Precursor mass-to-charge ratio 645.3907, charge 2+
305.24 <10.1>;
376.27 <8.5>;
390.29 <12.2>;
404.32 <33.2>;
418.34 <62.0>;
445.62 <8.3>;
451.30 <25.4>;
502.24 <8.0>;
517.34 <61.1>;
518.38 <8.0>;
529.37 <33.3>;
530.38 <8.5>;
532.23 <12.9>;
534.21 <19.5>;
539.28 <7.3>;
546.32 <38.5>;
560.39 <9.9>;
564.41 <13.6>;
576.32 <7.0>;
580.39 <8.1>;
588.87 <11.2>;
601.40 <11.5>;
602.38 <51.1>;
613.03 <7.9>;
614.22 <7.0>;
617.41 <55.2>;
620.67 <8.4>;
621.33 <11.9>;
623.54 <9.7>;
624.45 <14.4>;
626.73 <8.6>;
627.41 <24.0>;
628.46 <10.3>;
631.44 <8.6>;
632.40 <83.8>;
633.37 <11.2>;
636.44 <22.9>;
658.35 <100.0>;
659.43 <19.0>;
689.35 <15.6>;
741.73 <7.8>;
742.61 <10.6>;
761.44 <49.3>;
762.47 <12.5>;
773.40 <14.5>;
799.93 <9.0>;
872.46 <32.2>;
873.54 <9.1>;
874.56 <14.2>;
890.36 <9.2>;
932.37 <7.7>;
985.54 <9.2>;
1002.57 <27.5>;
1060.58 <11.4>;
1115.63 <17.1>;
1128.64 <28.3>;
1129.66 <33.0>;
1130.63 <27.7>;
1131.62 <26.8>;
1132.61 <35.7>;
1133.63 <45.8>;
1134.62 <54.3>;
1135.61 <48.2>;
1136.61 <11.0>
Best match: (+304.21)-LVDELQLR
Estimated probability: 99%
Elemental formula: C51[13C]7H101N13[15N]2O17
Mass error: -0.5 ppm
Share of listed intensity explained: 42%
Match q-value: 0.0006
Fragment assignments:
390.29: a1
418.34: b1
517.34: b2
518.38: b2 iso1
529.37: y4
530.38: y4 iso1
632.40: b3
633.37: b3 iso1
636.44: precursor-H2O 2+
658.35: y5
659.43: y5 iso1
761.44: b4
762.47: b4 iso1
773.40: y6
872.46: y7
873.54: y7 iso1
874.56: b5
985.54: b6-NH3
1002.57: b6
1115.63: b7

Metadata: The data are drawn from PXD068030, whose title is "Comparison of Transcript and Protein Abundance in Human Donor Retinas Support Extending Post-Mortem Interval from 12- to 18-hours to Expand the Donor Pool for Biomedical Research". Origin (species): Homo sapiens. Recorded for this sample: material: retina (macular punch inferior to fovea); mixed in multiplex: post-mortem interval 12 h and 18 h, 7 donors; fraction: high pH fraction 23% acetonitrile. For digestion, trypsin was used. Instrument: Orbitrap Eclipse (fragmentation by CID). Fragment masses are of low resolution, good to about 0.5 m/z.